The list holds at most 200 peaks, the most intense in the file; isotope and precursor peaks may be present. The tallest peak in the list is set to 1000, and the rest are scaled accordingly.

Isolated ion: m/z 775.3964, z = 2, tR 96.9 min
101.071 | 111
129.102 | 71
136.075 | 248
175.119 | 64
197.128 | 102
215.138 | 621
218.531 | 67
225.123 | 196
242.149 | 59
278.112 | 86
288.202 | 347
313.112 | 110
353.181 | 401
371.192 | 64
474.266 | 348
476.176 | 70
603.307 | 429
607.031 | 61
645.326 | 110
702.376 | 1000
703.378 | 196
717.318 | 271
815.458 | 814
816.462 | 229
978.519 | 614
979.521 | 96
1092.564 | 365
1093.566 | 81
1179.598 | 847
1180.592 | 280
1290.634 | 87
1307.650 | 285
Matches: {"EIQSNYIVEGELR": "high"}
Calculated monoisotopic mass: 1548.7784 Da | Intensity explained: 94% | Bond coverage: 10 of 12 | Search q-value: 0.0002 | Protein: Small ribosomal subunit protein uS13 (rpsM, B9L6U0) | Protein positions: 59-71 | Observed mass: 1548.778 Da
Interpreted peaks: 175.119 = y1+ | 288.202 = y2+ | 474.266 = y4+ | 603.307 = y5+ | 702.376 = y6+ | 815.458 = y7+ | 978.519 = y8+ | 1092.564 = y9+ | 1179.598 = y10+ | 1307.650 = y11+ | 371.192 = b3+ | 1290.634 = y11-NH3+ | 645.326 = y11-H2O++ | 225.123 = b2-H2O+ | 353.181 = b3-H2O+ | 717.318 = b6-H2O+ | 215.138 = a2+ | 242.149 = int. IQ | 278.112 = int. NY | 101.071 = Imm-Q | 136.075 = Imm-Y | 703.378 = y6+ isotope | 816.462 = y7+ isotope | 979.521 = y8+ isotope | 1093.566 = y9+ isotope | 1180.592 = y10+ isotope

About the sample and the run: Species sampled: Nautilia sp. PV-1. Recorded for this sample: strain: PV-1; material: cells; genome: NZ_CP026530. Proteins were cut into peptides with trypsin. The instrument was Q Exactive HF.